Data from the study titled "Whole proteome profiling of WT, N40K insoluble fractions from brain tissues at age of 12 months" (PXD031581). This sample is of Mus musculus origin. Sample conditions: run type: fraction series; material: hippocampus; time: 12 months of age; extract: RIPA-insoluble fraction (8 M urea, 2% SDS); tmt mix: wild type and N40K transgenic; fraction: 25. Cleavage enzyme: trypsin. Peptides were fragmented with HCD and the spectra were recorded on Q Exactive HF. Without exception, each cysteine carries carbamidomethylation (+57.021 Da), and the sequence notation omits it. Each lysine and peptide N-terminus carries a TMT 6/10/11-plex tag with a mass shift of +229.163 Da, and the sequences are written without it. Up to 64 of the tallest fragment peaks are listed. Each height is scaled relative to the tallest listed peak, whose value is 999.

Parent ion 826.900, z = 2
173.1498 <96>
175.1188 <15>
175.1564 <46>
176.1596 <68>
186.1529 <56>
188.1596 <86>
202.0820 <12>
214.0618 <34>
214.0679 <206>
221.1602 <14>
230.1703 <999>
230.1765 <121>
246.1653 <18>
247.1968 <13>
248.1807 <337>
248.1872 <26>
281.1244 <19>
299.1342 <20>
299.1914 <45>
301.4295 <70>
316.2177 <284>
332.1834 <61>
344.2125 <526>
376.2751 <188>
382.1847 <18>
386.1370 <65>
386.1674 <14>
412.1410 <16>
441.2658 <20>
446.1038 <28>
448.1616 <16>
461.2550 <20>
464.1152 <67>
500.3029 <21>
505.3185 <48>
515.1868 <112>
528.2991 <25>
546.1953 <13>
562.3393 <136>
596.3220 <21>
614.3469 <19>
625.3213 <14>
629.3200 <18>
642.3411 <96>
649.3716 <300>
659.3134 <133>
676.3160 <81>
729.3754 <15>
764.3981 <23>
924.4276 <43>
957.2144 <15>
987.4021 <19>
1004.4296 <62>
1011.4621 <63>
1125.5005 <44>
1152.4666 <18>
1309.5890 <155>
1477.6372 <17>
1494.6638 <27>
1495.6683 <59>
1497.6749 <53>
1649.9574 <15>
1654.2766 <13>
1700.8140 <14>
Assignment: NPSNSCDSGEK (confidence 0.99)
Mods: only the fixed ones
Theoretical neutral mass: 1651.7877 Da
Cleavages seen: 10 of 10
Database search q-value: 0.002
From protein: Nonsense-mediated mRNA decay factor SMG7 (Smg7, Q5RJH6)
Position in protein: 531-541
Neutral mass: 1651.785 Da
Order not shown by the fragments: none
Matched peaks: 376.2751 y(1); 505.3185 y(2); 562.3393 y(3); 649.3716 y(4); 764.3981 y(5); 924.4276 y(6); 1011.4621 y(7); 1125.5005 y(8); 1309.5890 y(10); 344.2125 b(1); 441.2658 b(2); 528.2991 b(3); 642.3411 b(4); 729.3754 b(5); 1004.4296 b(7); 987.4021 b(7)-NH3; 316.2177 a(1); 500.3029 a(3); 614.3469 a(4); 281.1244 int PSN-H2O; 299.1342 int PSN; 386.1674 int PSNS; 546.1953 int PSNSC; 230.1703 tag ion